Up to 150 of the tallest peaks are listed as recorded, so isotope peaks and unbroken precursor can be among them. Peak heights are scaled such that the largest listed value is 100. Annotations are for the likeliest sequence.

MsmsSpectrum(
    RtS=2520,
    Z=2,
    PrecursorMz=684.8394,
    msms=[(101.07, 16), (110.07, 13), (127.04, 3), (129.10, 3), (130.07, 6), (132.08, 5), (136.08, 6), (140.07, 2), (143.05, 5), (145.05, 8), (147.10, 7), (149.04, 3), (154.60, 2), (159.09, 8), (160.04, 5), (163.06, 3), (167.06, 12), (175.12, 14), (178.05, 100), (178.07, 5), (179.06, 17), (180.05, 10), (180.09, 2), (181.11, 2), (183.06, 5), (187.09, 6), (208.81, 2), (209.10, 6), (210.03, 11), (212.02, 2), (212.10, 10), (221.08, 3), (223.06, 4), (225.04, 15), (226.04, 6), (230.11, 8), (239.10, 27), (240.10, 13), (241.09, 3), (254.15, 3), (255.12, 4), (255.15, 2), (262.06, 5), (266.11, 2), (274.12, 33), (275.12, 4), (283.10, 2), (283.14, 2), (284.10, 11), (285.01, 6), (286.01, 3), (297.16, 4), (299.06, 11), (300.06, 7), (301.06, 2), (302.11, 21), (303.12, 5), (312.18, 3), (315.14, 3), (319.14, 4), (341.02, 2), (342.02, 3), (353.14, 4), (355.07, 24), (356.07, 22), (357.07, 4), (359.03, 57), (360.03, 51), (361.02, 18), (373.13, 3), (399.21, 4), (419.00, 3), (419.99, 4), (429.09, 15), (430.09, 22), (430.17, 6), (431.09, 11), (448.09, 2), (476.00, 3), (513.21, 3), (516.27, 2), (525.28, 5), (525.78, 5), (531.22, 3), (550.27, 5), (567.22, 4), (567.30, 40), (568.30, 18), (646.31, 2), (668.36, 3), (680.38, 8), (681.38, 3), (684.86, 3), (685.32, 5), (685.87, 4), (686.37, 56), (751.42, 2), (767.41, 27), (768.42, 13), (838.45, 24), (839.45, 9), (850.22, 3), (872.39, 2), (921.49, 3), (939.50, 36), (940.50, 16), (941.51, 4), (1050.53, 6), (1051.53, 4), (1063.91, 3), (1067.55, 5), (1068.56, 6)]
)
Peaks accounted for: 175.12 y1, 312.18 y2, 399.21 y3, 567.30 y5, 680.38 y6, 767.41 y7, 838.45 y8, 939.50 y9, 1067.55 y10, 302.11 b2, 430.17 b3, 531.22 b4, 550.27 y5-NH3, 921.49 y9-H2O, 1050.53 y10-NH3, 525.28 y10-H2O++, 284.10 b2-H2O, 513.21 b4-H2O, 274.12 a2, 101.07 imm. Q, 110.07 imm. H, 159.09 imm. W, 275.12 a2 13C, 303.12 b2 13C, 525.78 y10-H2O++ 13C, 568.30 y5 13C, 681.38 y6 13C, 768.42 y7 13C, 940.50 y9 13C, 941.51 y9 13C2, 1051.53 y10-NH3 13C, 1068.56 y10 13C
Suggested sequence: DWQTASLPASHR 0.99
Modified residues: none
Chemical formula: C59H89N19O19
Calculated monoisotopic mass: 1367.6582 Da
Matched intensity: 34%
Organism: Chlamydomonas reinhardtii
Order not shown by the fragments: D1-W2, P8-A9

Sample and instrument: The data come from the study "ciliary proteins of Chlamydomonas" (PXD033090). The sample was sourced from Chlamydomonas reinhardtii. Experimental condition: strain: 21gr (CC-1690, mt+); genotype: wild type; material: cilia. The protease here was trypsin. Spectra from Q Exactive HF, fragmentation method HCD.